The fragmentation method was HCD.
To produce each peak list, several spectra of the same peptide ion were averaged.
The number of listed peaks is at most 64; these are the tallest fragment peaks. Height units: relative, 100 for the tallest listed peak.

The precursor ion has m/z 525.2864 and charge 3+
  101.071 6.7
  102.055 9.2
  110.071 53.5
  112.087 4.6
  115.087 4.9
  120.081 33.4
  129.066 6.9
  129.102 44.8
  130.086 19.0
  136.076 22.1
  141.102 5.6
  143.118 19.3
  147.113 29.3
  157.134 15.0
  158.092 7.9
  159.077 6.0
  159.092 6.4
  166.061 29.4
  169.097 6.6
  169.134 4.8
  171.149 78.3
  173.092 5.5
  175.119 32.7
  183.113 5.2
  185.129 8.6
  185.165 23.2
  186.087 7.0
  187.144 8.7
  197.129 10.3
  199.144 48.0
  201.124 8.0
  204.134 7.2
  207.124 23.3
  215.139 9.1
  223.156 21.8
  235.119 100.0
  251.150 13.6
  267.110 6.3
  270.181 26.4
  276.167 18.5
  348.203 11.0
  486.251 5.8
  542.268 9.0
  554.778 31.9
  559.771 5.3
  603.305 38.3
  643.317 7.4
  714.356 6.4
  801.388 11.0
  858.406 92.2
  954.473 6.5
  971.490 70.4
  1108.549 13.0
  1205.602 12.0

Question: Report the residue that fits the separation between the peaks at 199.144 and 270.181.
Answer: Observed difference: 71.037. Matching residue: alanine (A). Residue mass: 71.037.

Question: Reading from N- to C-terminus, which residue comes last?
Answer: R, that is, arginine.

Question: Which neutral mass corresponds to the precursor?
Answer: In daltons, 1572.837, from (m/z − 1.00728) × 3.

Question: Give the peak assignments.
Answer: 175.119 (y1 +R), 276.167 (y2 +T), 542.268 (y4 +HE), 643.317 (y5 +T), 714.356 (y6 +A), 801.388 (y7 +S), 858.406 (y8 +G), 971.490 (y9 +I), 486.251 (y9²⁺), 1108.549 (y10 +H), 554.778 (y10²⁺), 1205.602 (y11 +P), 603.305 (y11²⁺), 199.144 (b2 +VV), 270.181 (b3 +A), 158.092 (y1-NH3), 954.473 (y9-NH3), 171.149 (a2), 159.077 (int(SA)), 169.134 (int(VP-CO)), 173.092 (int(AT)), 197.129 (int(VP)), 207.124 (int(PH-CO)), 223.156 (int(HI-CO)), 235.119 (int(PH)), 251.150 (int(HI)), 267.110 (int(HE)), 348.203 (int(PHI)), 102.055 (imm. E), 110.071 (imm. H), 112.087 (imm. R-NH3)

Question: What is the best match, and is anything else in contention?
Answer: VVAVPHIGSATHETR - 0.99

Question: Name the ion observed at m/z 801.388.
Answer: m/z 801.388 represents y7, namely the last 7 residues (SATHETR), charge 1+.

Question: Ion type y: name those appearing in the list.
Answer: y1, y2, y4, y5, y6, y7, y8, y9, y10 and y11.